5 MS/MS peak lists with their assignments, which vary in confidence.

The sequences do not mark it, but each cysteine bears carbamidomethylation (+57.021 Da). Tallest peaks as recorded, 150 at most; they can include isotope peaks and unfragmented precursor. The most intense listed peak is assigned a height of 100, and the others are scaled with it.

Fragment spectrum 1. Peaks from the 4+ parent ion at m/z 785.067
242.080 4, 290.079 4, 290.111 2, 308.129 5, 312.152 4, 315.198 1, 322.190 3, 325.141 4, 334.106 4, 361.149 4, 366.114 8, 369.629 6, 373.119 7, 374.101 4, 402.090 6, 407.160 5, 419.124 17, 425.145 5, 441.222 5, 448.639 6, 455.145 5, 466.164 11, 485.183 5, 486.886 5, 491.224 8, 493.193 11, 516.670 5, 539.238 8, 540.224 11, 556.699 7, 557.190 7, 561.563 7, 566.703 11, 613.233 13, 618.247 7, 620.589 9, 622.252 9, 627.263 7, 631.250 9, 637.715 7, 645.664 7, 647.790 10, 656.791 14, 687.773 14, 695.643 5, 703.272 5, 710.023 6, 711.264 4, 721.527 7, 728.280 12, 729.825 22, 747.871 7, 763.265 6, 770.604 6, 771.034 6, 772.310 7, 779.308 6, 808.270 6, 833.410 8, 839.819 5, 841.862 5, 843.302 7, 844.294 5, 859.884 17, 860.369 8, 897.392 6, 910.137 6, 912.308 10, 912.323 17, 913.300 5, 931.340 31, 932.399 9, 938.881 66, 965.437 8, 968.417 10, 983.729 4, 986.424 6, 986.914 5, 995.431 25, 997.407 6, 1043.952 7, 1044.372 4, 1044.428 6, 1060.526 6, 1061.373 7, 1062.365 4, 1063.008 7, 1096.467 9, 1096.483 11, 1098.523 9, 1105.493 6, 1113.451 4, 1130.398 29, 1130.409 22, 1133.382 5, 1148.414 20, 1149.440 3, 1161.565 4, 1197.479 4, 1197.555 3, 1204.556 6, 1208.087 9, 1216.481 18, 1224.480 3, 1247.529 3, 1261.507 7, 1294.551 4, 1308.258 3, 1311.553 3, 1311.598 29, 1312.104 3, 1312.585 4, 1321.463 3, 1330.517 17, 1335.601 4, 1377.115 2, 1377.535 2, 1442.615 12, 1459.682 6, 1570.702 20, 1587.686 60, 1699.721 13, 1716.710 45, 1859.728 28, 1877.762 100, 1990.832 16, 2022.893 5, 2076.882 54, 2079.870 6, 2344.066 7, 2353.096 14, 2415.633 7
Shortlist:
#1 STCHNQN[+0.9840]SMSICEEFSQQADDKGCFR: 90%
#2 STCHN[+0.9840]QNSMSICEEFSQQADDKGCFR: 5%
The fragments leave the site open.
Species: Mus musculus
Ion assignments (first sequence): 938.881 -> y(15)^2+ | 1587.686 -> y(13) | 2076.882 -> y(17) | 1716.710 -> y(14) | 1130.398 -> b(10)-H2O | 1311.598 -> y(11) | 1859.728 -> y(15)-NH3 | 995.431 -> y(16)^2+ | 729.825 -> y(12)^2+ | 1148.414 -> b(10) | 912.323 -> b(8)-H2O | 419.124 -> int CEE | 1699.721 -> y(14)-NH3 | 728.280 -> b(6) | 1096.483 -> y(9) | 493.193 -> int EEFS | 540.224 -> y(9)-NH3^2+ | 968.417 -> y(8) | 647.790 -> y(11)-NH3^2+ | 622.252 -> b(11)-H2O^2+ | 631.250 -> b(11)^2+ | 491.224 -> int FSQQ | 539.238 -> y(4) | 843.302 -> b(7) | 1061.373 -> b(9) | 1261.507 -> b(11) | 897.392 -> y(7) | 986.424 -> y(16)-H2O^2+ | 913.300 -> b(8)-NH3 | 486.886 -> y(12)^3+ | 711.264 -> b(12)^2+ | 983.729 -> y(24)^3+ | 290.079 -> int CE | 1294.551 -> y(11)-NH3 | 1044.372 -> b(9)-NH3 | 334.106 -> int N[+0.9840]SM | 322.190 -> y(2)

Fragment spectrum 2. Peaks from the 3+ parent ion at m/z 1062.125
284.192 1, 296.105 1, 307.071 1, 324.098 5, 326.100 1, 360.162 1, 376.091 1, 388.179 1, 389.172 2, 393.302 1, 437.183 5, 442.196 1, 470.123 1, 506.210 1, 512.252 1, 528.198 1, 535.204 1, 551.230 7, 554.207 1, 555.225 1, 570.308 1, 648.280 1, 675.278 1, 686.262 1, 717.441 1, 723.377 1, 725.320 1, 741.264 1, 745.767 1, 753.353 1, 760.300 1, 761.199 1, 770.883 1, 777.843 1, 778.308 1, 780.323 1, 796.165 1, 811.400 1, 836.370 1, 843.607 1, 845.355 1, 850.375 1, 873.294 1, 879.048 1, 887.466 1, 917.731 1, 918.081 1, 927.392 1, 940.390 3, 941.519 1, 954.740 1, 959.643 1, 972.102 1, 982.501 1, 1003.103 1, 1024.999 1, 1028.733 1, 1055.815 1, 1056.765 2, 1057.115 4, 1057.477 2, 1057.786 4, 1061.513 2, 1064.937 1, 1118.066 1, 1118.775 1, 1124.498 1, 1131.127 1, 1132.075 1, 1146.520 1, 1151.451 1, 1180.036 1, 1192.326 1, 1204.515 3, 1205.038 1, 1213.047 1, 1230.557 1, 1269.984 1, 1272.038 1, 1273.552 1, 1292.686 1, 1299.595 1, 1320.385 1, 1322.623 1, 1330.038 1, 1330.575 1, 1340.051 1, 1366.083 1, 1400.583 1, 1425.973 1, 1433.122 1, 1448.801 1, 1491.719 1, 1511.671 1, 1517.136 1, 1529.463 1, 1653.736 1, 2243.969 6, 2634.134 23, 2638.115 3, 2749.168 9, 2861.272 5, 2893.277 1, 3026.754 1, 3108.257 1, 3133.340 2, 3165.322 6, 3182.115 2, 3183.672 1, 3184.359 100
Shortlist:
#1 YCLNPEYPELSEPTHNHHPHN[+0.9840]YYNSA: 20%
#2 YCLNPEYPELSEPTHN[+0.9840]HHPHNYYNSA: 15%
#3 YCLNPEYPELSEPTHNHHPHNYYN[+0.9840]SA: 15%
The fragments leave the site open.
Ion assignments (first sequence): 3184.359 -> parent | 2634.134 -> y(22) | 551.230 -> b(4) | 324.098 -> b(2) | 437.183 -> b(3) | 2861.272 -> y(24) | 940.390 -> b(7) | 1204.515 -> y(20)^2+ | 389.172 -> int HNH | 296.105 -> a(2) | 836.370 -> y(14)-H2O^2+ | 1366.083 -> b(22)^2+ | 845.355 -> y(14)^2+ | 760.300 -> b(6)-NH3 | 648.280 -> b(5)

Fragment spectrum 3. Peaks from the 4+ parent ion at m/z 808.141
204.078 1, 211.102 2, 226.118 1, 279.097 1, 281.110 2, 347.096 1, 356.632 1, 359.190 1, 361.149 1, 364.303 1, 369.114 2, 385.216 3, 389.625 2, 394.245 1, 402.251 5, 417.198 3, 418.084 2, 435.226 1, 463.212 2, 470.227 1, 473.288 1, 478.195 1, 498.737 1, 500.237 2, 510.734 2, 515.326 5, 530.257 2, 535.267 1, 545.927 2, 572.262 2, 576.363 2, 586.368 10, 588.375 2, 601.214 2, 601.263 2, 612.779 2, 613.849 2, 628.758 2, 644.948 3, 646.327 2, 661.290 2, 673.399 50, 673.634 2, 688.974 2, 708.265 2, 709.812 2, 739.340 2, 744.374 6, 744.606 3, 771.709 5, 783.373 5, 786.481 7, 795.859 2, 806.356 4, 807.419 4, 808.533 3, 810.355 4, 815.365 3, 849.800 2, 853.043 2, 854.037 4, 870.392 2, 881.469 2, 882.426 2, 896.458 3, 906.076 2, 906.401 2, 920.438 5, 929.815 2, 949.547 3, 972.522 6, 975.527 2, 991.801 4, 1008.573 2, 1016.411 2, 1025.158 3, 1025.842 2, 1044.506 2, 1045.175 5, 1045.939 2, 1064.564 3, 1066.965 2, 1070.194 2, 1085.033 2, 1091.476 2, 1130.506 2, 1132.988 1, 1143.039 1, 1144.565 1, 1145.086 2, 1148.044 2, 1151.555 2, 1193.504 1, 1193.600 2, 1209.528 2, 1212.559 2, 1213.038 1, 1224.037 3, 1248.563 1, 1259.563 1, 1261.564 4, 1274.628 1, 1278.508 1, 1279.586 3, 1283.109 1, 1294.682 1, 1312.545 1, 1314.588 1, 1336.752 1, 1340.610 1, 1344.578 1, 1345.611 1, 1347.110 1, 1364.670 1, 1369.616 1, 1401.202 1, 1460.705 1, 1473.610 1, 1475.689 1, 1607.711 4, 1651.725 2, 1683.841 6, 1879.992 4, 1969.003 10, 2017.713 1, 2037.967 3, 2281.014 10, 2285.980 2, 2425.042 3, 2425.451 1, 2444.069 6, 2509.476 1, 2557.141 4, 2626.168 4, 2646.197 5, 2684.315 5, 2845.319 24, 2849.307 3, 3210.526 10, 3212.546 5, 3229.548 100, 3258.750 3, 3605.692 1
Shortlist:
#1 VGTKCCTLPEDQRLPCVEDYLSAILNR with a sodium ion in place of a proton (+21.982 Da); the site is not settled: 40%
Ion assignments: 3229.548 -> parent | 673.399 -> y(6) | 2281.014 -> b(19) | 1969.003 -> y(16) | 586.368 -> y(5) | 786.481 -> y(7) | 2444.069 -> b(20) | 783.373 -> y(26)^4+ | 920.438 -> b(8) | 515.326 -> y(4) | 402.251 -> y(3) | 2684.315 -> y(22) | 1261.564 -> b(11) | 2557.141 -> b(21) | 2626.168 -> b(22)-H2O | 815.365 -> b(20)^3+ | 1025.158 -> y(25)^3+ | 385.216 -> y(3)-NH3 | 949.547 -> y(8) | 1064.564 -> y(9) | 853.043 -> b(21)^3+ | 500.237 -> b(9)-H2O^2+ | 435.226 -> int YLSA

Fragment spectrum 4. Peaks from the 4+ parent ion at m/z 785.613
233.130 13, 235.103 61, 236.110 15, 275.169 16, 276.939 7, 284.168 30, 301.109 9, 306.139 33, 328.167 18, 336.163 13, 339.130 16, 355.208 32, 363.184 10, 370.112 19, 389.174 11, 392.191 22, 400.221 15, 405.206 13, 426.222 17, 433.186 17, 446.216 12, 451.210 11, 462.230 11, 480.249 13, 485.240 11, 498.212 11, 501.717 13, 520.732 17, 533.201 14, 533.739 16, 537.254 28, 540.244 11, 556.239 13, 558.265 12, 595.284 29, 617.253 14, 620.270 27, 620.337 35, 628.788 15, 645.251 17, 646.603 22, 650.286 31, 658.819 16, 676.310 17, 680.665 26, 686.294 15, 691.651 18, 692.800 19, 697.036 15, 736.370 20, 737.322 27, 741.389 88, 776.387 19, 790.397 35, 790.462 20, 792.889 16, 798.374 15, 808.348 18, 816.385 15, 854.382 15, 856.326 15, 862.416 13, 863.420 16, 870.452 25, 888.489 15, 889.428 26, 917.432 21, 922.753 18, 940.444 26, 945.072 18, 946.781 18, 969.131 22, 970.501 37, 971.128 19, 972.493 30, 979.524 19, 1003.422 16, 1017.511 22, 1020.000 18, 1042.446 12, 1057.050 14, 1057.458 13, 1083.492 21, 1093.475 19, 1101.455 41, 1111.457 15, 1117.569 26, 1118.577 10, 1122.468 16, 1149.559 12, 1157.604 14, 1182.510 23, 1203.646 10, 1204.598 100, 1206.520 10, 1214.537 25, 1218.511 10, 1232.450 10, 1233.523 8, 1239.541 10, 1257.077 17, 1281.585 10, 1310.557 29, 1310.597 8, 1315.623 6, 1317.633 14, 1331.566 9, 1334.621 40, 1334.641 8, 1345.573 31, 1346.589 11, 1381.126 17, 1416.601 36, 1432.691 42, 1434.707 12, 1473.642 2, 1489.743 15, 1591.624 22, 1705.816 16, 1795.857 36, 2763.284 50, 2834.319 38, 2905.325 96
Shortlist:
#1 AYAAN[+0.9840]SHQEQMLAQYVESFTQGSIEAHK: 50%
#2 AYAANSHQEQ[+0.9840]MLAQYVESFTQGSIEAHK: 30%
#3 AYAANSHQ[+0.9840]EQMLAQYVESFTQGSIEAHK: 20%
The fragments leave the site open.
Ion assignments (first sequence): 1204.598 -> y(11) | 2905.325 -> y(26) | 741.389 -> y(7) | 2763.284 -> y(24) | 1432.691 -> y(13) | 1101.455 -> b(10) | 2834.319 -> y(25) | 970.501 -> y(9) | 1416.601 -> b(13) | 306.139 -> b(3) | 355.208 -> y(3) | 1345.573 -> b(12) | 284.168 -> y(2) | 1117.569 -> y(10) | 889.428 -> y(16)-NH3^2+ | 969.131 -> y(26)^3+ | 1020.000 -> y(18)^2+ | 426.222 -> y(8)-H2O^2+ | 1705.816 -> y(15)-H2O | 1003.422 -> b(18)-NH3^2+ | 658.819 -> y(12)-NH3^2+ | 798.374 -> y(14)^2+ | 854.382 -> b(15)^2+ | 862.416 -> y(15)^2+ | 1118.577 -> y(10) isotope | 1315.623 -> y(12)-H2O

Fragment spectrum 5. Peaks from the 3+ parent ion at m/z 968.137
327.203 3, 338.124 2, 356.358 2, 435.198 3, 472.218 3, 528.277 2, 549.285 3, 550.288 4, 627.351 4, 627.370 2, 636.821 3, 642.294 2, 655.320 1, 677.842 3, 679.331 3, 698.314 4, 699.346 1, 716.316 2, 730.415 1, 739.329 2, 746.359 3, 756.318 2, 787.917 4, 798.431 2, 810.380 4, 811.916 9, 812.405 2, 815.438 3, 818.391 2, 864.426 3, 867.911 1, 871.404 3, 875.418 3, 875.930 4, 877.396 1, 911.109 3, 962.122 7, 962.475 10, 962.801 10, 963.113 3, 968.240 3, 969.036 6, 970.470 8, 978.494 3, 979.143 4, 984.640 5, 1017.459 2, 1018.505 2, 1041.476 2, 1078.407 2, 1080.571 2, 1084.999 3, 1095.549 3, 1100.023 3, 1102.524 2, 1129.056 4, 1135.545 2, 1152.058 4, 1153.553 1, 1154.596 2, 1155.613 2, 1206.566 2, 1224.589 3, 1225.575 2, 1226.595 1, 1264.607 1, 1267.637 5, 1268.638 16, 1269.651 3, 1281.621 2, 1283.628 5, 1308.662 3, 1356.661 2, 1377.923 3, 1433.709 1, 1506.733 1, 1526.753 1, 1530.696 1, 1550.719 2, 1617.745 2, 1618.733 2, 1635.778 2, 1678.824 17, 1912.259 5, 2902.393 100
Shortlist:
#1 GPTGSAGTSGPP[+15.9949]GLAGPP[+15.9949]GSP[+15.9949]GPQGSTGPQGIR: 35%
Ion assignments: 2902.393 -> parent | 1678.824 -> y(18) | 962.475 -> parent-NH3^3+ | 962.122 -> parent-H2O^3+ | 1267.637 -> y(13) | 627.351 -> y(6) | 1129.056 -> y(25)-NH3^2+ | 698.314 -> b(9)-H2O | 677.842 -> y(14)^2+ | 875.418 -> y(19)^2+ | 1224.589 -> b(15) | 549.285 -> y(11)^2+ | 815.438 -> y(8) | 1281.621 -> b(16) | 1206.566 -> b(15)-H2O | 1617.745 -> b(20)-H2O | 716.316 -> b(9) | 1135.545 -> b(14)-H2O | 1154.596 -> y(12) | 1635.778 -> b(20) | 1530.696 -> b(19)-H2O | 1506.733 -> y(16)-H2O | 1153.553 -> b(14)

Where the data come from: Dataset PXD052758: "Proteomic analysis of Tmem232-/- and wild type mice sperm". Material from Mus musculus was analysed. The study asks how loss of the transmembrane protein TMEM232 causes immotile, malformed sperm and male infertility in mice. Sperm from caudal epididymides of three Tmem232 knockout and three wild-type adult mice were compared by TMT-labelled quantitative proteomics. The digest was prepared with trypsin. MS used: timsTOF Pro. Fragment peaks have been charge-reduced to 1+ wherever their charge could be determined.